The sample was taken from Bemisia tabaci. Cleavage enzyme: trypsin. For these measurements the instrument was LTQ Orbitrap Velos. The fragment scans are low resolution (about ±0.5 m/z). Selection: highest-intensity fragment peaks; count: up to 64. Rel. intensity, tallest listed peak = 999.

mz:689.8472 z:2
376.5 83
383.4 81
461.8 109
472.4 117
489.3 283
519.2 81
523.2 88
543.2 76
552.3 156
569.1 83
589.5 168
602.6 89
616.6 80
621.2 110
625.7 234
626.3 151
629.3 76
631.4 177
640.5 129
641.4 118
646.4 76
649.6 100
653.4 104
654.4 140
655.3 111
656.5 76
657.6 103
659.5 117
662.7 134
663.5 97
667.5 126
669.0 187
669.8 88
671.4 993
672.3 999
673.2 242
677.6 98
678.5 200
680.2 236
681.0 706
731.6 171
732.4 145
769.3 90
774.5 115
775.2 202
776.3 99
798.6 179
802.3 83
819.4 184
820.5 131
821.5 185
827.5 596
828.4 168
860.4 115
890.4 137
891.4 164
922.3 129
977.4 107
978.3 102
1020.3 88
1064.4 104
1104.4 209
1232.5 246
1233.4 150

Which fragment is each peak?
461.8 y7^2; 519.2 y8^2; 552.3 y4; 640.5 y10^2; 681.0 precursor-H2O^2; 827.5 b7; 828.4 b7+i; 922.3 y7; 1104.4 b9; 1232.5 b10; 1233.4 b10+i

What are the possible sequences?
- VLEDVRDC[+45.9877]QKK [high, 99%]

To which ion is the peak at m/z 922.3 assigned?
m/z 922.3 is due to y7, that is, the last 7 residues (VRDCQKK), charge 1+.

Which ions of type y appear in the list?
y4, y7, y8 and y10.

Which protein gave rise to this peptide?
Tropomyosin (BEMITA_LOCUS3839, A0A9P0F0H2), residues 39 to 49 (other genes whose proteins hold it: 1).